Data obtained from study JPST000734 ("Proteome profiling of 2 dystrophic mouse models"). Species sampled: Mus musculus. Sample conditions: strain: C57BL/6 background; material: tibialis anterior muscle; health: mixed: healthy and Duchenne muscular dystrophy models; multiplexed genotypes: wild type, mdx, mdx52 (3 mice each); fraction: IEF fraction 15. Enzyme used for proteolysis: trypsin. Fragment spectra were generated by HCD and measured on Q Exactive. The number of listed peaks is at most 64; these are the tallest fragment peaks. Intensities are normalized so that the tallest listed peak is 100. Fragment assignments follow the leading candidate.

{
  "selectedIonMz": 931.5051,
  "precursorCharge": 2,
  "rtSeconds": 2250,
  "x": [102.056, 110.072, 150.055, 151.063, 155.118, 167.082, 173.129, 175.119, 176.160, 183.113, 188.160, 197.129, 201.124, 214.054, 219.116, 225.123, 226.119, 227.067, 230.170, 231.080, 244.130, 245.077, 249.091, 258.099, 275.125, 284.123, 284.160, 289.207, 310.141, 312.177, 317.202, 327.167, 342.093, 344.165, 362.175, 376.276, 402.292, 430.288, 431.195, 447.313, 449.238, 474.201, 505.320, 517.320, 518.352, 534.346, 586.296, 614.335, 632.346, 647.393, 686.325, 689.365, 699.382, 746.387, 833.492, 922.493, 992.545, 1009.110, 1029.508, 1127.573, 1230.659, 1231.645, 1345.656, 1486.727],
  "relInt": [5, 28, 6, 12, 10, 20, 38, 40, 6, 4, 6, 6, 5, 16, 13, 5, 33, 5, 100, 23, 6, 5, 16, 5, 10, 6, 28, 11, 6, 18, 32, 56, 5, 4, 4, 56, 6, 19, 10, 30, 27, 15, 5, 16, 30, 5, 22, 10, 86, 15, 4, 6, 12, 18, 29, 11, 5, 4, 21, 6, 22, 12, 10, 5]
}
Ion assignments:
376.276	y(1) +K(tmt)
447.313	y(2) +A
518.352	y(3) +A
647.393	y(4) +E
833.492	y(6) +SV
1230.659	y(11)
317.202	b(1) +(tmt)-S
430.288	b(2) +L
517.320	b(3) +S
632.346	b(4) +D
689.365	b(5) +G
746.387	b(6) +G
1029.508	b(9) +PAD
1486.727	b(14)
614.335	b(4)-H2O
289.207	a(1)
402.292	a(2)
922.493	precursor-H2O++
226.119	GPA internal
284.123	PAD internal
102.056	imm E
230.170	cleaved tag
Putative peptide: (tmt)-SLSDGGPADSVEAAK(tmt) 90%
Chemical formula: C73[13C]8H134N18[15N]2O29 | Mass error: +6.5 ppm | Share of listed intensity explained: 51% | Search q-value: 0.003 | Measured neutral mass: 1860.996 Da | Termini: one end was not made by the enzyme | Order taken from the database: P7-D9, S10-V11